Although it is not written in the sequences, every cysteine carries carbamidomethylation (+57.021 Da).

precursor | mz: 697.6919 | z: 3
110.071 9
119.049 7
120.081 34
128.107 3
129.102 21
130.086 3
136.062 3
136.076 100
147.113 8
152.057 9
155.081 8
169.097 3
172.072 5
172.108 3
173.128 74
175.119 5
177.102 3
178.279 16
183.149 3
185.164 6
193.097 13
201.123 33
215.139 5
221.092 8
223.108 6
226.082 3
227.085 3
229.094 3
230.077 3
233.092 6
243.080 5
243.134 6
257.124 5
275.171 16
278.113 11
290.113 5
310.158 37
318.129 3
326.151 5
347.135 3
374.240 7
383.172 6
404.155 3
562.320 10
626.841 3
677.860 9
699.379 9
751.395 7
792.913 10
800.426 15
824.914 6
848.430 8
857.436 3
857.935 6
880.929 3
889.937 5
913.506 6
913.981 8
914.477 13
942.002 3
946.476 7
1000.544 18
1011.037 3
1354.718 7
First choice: TVIEM(ox)FK(bio)SITHSTVGAK
Certainty: 90%
PTMs: oxidation on M5 and biotinylation on K7
Elemental formula: C92H151N23O28S2
Monoisotopic mass: 2090.0540 Da
Explained intensity: 47%
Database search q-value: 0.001
Protein's organism: Mus musculus
Ion assignments:
173.13: a2
120.08: imm(F)
201.12: b2
129.10: y1-H2O
1000.54: y10
275.17: y3
800.43: y8
792.91: y13-CH4SO++
562.32: y6
110.07: imm(H)
677.86: y11++
699.38: y7
147.11: y1
751.40: y12++
1354.72: y11
374.24: y4
913.51: y9
243.13: internal IE
824.91: y13++
215.14: internal IT
880.93: y14-NH3++
130.09: y1-NH3

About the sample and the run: The sample analysed here came from Mus musculus. Digestion enzyme: trypsin. Data were collected with HCD fragmentation on LTQ Orbitrap.